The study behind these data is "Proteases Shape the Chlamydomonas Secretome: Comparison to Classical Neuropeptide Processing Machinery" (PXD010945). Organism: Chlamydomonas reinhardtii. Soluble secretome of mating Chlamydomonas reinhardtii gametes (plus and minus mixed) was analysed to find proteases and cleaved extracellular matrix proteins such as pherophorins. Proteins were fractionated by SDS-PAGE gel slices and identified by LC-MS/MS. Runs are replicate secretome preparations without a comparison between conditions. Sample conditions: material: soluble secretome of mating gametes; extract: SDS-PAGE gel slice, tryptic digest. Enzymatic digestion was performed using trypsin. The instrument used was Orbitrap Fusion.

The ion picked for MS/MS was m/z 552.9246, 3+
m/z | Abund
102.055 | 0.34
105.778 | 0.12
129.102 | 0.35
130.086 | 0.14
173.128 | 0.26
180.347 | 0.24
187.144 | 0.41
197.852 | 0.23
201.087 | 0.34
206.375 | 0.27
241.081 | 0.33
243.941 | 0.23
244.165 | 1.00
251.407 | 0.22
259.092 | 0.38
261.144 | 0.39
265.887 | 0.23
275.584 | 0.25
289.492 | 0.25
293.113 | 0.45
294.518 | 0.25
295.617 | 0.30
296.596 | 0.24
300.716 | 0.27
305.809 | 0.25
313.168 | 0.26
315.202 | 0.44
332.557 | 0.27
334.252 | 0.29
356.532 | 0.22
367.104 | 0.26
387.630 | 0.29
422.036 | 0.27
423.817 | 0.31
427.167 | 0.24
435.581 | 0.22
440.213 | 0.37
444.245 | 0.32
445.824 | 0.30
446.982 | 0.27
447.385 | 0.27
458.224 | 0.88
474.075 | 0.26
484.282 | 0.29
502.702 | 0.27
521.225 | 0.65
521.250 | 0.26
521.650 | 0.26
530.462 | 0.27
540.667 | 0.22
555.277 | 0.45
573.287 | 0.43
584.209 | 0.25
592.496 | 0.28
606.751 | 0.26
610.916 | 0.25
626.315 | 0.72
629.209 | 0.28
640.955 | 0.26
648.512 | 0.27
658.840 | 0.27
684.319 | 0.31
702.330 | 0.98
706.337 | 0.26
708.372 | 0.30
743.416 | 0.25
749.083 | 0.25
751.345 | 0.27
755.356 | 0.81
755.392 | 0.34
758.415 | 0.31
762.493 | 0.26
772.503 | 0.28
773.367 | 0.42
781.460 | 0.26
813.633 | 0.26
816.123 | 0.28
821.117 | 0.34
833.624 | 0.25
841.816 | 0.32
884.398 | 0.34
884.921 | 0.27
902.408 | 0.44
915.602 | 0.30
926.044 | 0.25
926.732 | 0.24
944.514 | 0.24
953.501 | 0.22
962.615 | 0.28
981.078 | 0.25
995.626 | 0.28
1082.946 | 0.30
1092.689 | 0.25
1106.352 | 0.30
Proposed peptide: KAEEPAEEAEEEAPK
Reliability: very strong, 99%
Other candidates: -
Modified residues: none
Formula: C69H109N17O30
Calculated mass: 1655.7526 Da
Precursor mass error: -0.4 ppm
Share of listed intensity explained: 29%
Backbone bonds with an ion: 10 of 14
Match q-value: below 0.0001
Protein match: Nop domain-containing protein (CHLRE_10g441400v5, A0A2K3DAI9)
Residues: 455-469
Fragment ions: 244.17 (y(2)); 702.33 (y(6)); 458.22 (b(4)); 755.36 (b(7)); 626.32 (b(6)); 555.28 (b(5)); 315.20 (y(3)); 902.41 (y(8)); 573.29 (y(5)); 773.37 (y(7)); 440.21 (b(4)-18); 129.10 (y(1)-18); 884.40 (b(8)); 102.06 (immonium E); 444.25 (y(4)); 684.32 (y(6)-18); 130.09 (y(1)-17)